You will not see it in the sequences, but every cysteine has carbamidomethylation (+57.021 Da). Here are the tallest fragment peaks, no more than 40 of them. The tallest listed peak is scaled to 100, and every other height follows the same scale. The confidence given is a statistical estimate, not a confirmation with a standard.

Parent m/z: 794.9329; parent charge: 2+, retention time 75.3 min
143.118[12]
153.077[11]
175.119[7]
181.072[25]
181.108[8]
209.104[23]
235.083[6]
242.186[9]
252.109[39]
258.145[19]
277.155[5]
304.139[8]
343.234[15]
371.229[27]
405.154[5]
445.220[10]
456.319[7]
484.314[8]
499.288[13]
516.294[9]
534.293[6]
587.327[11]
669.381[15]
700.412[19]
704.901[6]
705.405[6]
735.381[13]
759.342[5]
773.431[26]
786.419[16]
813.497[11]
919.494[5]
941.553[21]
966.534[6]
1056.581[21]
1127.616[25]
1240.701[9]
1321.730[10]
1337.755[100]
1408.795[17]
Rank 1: [+43.0058]-HAPLADQILAGNAVR [99%]
Modifications: carbamylation on the N-terminus; Formula: C68H113N23O21; Theoretical neutral mass: 1587.8481 Da; Precursor mass error: +2.0 ppm; Protein match: Bystin (BYSL, Q13895); Order not fixed by the main ion series: G11-V14
Interpreted peaks: 153.077 is a1, 175.119 is y1, 181.072 is b1, 252.109 is b2, 516.294 is y5, 587.327 is y6, 669.381 is y13^2, 700.412 is y7, 704.901 is y14^2, 705.405 is y14^2 13C, 759.342 is b7-NH3, 786.419 is prec-NH3^2, 813.497 is y8, 941.553 is y9, 1056.581 is y10, 1127.616 is y11, 1240.701 is y12, 1337.755 is y13, 1408.795 is y14

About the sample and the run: In terms of species, the sample is from Homo sapiens. Urea lysis, TCEP/iodoacetamide, Lys-C then trypsin digestion, C18 desalting, hSAX fractionation pooled into 4 fractions; nanoLC C18 50 cm, 220 min gradient, Q Exactive Top10 HCD, label-free quantification. Conditions of this sample: strain: NB4; material: cells; medium: RPMI-1640; method: label-free nanoLC-MS/MS, Q Exactive, Top10 HCD. Protease: trypsin. The method of fragmentation was HCD.